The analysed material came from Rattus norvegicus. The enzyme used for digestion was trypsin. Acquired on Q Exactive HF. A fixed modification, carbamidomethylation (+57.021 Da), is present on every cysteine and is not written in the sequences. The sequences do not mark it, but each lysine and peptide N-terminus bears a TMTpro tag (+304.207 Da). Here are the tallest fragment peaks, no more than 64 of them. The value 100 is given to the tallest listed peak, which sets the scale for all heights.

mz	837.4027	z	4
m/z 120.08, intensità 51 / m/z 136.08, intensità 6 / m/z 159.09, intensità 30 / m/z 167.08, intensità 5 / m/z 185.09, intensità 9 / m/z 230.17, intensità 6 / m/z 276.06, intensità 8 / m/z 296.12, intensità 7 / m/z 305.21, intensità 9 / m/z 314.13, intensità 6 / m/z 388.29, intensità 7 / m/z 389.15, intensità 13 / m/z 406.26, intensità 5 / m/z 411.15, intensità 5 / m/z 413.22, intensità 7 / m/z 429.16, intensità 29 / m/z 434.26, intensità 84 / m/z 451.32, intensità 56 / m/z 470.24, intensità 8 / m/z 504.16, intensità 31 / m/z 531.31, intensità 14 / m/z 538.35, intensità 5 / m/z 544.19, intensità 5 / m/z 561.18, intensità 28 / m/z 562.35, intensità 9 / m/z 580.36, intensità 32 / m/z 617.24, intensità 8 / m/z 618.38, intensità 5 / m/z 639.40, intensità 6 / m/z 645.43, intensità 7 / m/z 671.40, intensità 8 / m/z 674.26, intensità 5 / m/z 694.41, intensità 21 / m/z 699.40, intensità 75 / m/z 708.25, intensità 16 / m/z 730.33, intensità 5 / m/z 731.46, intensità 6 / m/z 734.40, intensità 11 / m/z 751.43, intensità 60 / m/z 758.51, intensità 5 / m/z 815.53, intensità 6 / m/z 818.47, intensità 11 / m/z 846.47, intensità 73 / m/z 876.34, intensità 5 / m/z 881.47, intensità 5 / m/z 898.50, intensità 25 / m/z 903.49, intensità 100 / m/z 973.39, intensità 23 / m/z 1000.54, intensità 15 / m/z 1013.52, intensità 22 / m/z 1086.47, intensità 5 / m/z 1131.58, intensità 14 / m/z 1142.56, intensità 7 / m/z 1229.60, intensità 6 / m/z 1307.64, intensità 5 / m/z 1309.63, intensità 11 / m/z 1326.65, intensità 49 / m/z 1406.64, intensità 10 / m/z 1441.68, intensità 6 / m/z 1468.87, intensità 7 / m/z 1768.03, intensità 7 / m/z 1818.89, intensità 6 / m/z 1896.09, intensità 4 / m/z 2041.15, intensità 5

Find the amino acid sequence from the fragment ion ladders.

At charge 4+, a precursor m/z of 837.4027 gives a neutral mass of 3345.582 Da.

y series, C-terminal end first, starting from the mass of water plus a proton (19.018):
y1 451.32: +432.30 = K(+304.21)
y2 580.36: +129.04 = E
y3 694.41: +114.05 = N
y4 751.43: +57.02 = G
y5 898.50: +147.07 = F
y6 1013.52: +115.02 = D
y7 1142.56: +129.04 = E
y8 1229.60: +87.04 = S
y9 1326.65: +97.05 = P
y10 1441.68: +115.03 = D
Subtract the last y ion from the whole peptide (MH+): 1904.91 = residues not identified by this step

b ions read from the N-terminal end; the starting point is a proton (1.007):
b1 434.26: +433.25 = E with the terminal +304.21
b2 531.31: +97.05 = P
b4 699.40: +168.09 = a gap consistent with A + P
b5 846.47: +147.07 = F
b6 903.49: +57.02 = G
b7 1000.54: +97.05 = P
b8 1131.58: +131.04 = M
b10 1406.64: +275.06 = a gap consistent with C(+57.02) + D
b ion 1818.89: +412.25 = residues not identified by this step

The complement of y 1441.68 lies 87.03 from b 1818.89: S

What the steps support is EP(168.09 Da)FGPM(275.06 Da)(412.25 Da)SDPSEDFGNEK; they leave the rest open.

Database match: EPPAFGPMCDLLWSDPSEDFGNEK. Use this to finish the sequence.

- PA: calculated 168.090, observed 168.09
- C[Carbamidomethyl]D: calculated 275.058, observed 275.06
- LLW: calculated 412.247, observed 412.25
The peptide's calculated mass is 3345.582 Da.

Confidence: high
Peaks accounted for:
451.32,y1
580.36,y2
694.41,y3
751.43,y4
898.50,y5
1013.52,y6
1142.56,y7
1229.60,y8
1326.65,y9
1441.68,y10
434.26,b1
531.31,b2
699.40,b4
846.47,b5
903.49,b6
1000.54,b7
1131.58,b8
1406.64,b10
1818.89,b13
562.35,y2-H2O
734.40,y4-NH3
881.47,y5-NH3
1309.63,y9-NH3
406.26,a1
671.40,a4
818.47,a5
167.08,internal PS-H2O
185.09,internal PS
276.06,internal CD
296.12,internal PSE-H2O
314.13,internal PSE
389.15,internal CDL
413.22,internal PPAF
429.16,internal DPSE
470.24,internal PPAFG
504.16,internal PMCD
617.24,internal PMCDL
730.33,internal PMCDLL
120.08,imm F
159.09,imm W
305.21,tag ion